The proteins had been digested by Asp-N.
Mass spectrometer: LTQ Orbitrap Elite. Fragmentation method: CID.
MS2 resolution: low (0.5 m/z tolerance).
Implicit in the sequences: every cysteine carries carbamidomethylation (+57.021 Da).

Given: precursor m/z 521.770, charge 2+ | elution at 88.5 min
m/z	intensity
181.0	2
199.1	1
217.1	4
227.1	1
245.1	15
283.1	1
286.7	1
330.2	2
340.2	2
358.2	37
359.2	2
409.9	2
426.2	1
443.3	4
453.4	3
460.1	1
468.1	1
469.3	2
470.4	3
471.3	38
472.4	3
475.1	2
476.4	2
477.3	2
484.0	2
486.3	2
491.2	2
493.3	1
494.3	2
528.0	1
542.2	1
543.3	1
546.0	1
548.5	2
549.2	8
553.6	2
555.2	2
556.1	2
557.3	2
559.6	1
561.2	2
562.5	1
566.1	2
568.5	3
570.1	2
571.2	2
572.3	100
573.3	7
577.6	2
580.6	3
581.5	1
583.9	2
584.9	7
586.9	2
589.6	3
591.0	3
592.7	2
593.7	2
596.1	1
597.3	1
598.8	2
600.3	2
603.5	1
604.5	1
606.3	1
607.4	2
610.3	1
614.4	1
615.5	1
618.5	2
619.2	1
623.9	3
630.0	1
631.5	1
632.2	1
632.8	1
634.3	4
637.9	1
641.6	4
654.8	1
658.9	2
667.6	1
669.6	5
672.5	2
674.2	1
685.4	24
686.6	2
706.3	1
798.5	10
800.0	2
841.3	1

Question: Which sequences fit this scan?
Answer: DELLPNWR (confident)

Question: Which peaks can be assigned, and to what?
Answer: a2+ 217.1, b2+ 245.1, a3+ 330.2, b3-H2O+ 340.2, b3+ 358.2, b3+ 13C 359.2, a4+ 443.3, b4-H2O+ 453.4, b4+ 471.3, b4+ 13C 472.4, y4+ 572.3, y4+ 13C 573.3, y5+ 685.4, y6+ 798.5

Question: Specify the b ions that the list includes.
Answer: b2, b3 and b4.

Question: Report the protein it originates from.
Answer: Probable electron transfer flavoprotein-ubiquinone oxidoreductase, mitochondrial (SPAC20G8.04c, P87111), residues 147 to 154.

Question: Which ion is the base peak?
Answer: m/z 572.3 is labelled y4+, which refers to the last 4 residues (PNWR), charge 1+.